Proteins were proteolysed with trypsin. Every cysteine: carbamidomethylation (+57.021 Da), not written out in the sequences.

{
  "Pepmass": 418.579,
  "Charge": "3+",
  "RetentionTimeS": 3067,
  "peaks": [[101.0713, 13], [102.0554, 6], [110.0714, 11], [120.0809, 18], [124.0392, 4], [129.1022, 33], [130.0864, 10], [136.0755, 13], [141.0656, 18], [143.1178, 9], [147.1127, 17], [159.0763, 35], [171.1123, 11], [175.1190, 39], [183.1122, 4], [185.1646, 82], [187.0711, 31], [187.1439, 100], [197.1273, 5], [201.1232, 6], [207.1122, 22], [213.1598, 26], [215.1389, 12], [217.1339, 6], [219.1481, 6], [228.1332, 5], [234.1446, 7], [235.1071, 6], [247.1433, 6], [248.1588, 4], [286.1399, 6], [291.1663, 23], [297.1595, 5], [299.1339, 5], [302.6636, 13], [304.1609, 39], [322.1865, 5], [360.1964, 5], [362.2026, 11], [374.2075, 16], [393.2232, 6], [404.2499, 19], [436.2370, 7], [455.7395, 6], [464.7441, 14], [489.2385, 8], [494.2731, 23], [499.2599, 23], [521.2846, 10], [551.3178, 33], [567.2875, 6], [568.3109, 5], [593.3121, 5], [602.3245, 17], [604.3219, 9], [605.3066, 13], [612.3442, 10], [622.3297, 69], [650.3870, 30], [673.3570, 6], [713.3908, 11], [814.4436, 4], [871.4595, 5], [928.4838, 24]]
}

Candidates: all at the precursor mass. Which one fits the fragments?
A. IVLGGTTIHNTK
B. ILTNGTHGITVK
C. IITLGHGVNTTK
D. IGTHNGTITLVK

A

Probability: 99%
Assignments:
- 110.0714: immonium H
- 129.1022: y1-H2O+
- 130.0864: y1-NH3+
- 147.1127: y1+
- 185.1646: a2+
- 213.1598: b2+
- 228.1332: internal LGG
- 248.1588: y2+
- 362.2026: y3+
- 436.2370: y8++
- 455.7395: y9-H2O++
- 464.7441: y9++
- 499.2599: y4+
- 521.2846: y10++
- 612.3442: y5+
- 713.3908: y6+
- 814.4436: y7+
- 871.4595: y8+
- 928.4838: y9+